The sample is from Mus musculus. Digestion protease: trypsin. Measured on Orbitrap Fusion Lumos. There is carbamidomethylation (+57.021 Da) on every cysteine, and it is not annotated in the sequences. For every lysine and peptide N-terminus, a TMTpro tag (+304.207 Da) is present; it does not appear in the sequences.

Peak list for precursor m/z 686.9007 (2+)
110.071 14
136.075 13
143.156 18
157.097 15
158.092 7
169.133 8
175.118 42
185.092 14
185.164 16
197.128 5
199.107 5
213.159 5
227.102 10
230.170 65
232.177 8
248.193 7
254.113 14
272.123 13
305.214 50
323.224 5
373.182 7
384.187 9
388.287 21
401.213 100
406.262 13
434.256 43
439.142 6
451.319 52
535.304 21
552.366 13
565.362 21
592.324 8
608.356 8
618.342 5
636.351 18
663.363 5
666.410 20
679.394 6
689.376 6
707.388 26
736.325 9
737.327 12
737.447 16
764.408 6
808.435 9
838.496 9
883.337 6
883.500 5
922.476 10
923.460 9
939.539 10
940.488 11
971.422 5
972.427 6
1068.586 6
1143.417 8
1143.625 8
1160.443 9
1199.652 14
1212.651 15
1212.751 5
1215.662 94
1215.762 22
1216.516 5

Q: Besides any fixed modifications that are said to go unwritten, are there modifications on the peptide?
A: No, none to report.

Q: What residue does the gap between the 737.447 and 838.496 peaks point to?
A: A difference of 101.049 is observed; it matches threonine (T), residue mass 101.048.

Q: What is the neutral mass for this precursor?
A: 1371.787 Da, the result of (m/z minus 1.00728) times 2.

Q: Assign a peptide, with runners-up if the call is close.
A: ETTATNK (secure)

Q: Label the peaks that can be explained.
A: 305.21 [cleaved tag], 406.26 [a1], 434.26 [b1], 451.32 [y1], 535.30 [b2], 565.36 [y2], 608.36 [a3], 618.34 [b3-H2O], 636.35 [b3], 666.41 [y3], 679.39 [a4], 689.38 [b4-H2O], 707.39 [b4], 737.45 [y4], 808.44 [b5], 838.50 [y5], 922.48 [b6], 939.54 [y6]

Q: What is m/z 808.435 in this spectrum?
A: m/z 808.435, ion b5, the first 5 residues (ETTAT), charge 1+.

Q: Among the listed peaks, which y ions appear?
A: y1, y2, y3, y4, y5 and y6.